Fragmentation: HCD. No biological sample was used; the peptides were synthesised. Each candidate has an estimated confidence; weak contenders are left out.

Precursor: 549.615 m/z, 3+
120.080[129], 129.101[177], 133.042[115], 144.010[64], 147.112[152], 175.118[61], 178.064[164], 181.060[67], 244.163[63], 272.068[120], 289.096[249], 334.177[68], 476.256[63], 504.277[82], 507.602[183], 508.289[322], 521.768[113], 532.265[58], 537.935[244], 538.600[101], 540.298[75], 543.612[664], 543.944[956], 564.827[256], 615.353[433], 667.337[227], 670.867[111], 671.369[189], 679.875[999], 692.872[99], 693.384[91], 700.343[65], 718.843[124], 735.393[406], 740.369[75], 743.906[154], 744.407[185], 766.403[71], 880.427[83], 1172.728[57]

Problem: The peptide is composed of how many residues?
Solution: 13 residues.

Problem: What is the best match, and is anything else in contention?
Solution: C[+57.0215]QETIANLERWVK (confidence 0.99)

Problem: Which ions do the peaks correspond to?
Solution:
129.101,y1-18
133.042,a1
147.112,y1
272.068,b2-17
289.096,b2
508.289,y8(2+)
543.612,prec-18(3+)
543.944,prec-17(3+)
564.827,y9(2+)
615.353,y10(2+)
670.867,y11-18(2+)
671.369,y11-17(2+)
679.875,y11(2+)
735.393,y12-17(2+)
743.906,y12(2+)
744.407,y12(2+) 13C
Likely co-fragmented peptide: TC[+57.0215]TFKELVYETVR, 3+, precursor 549.28. Ions: y1 175.118, y4 504.277, y5 667.337, y6 766.403, b7 880.427